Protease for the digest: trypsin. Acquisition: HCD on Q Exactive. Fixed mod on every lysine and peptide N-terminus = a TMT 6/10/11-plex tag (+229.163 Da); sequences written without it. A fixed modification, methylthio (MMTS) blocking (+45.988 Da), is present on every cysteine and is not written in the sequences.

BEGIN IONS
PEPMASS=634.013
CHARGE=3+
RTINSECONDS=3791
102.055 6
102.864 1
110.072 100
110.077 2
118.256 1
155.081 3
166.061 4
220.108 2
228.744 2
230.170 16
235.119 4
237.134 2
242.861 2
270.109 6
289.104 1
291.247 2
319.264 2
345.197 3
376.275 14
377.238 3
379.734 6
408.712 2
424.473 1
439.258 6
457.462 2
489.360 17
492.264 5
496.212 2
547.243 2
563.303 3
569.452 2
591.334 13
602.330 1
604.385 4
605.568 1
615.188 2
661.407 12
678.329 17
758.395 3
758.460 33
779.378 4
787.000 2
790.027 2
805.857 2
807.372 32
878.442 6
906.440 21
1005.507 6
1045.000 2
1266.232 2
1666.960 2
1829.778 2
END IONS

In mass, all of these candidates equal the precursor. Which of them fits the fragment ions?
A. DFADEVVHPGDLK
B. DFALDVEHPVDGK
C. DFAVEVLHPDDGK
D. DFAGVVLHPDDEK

Choice A (DFADEVVHPGDLK). Compare the matched b and y ions: 13 for A, 4 for B, 4 for C and 4 for D.

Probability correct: 99%
Peak labels: 110.072 is H immonium | 758.460 is y5 | 807.372 is b5 | 906.440 is b6 | 489.360 is y2 | 678.329 is b4 | 230.170 is cleaved tag | 376.275 is y1 | 661.407 is y4 | 379.734 is y5(2+) | 878.442 is a6 | 1005.507 is b7 | 270.109 is int. PGD | 102.055 is E immonium | 439.258 is y6-H2O(2+) | 492.264 is b2 | 604.385 is y3 | 235.119 is int. HP | 779.378 is a5 | 563.303 is b3 | 155.081 is int. PG | 345.197 is b1 | 237.134 is int. VH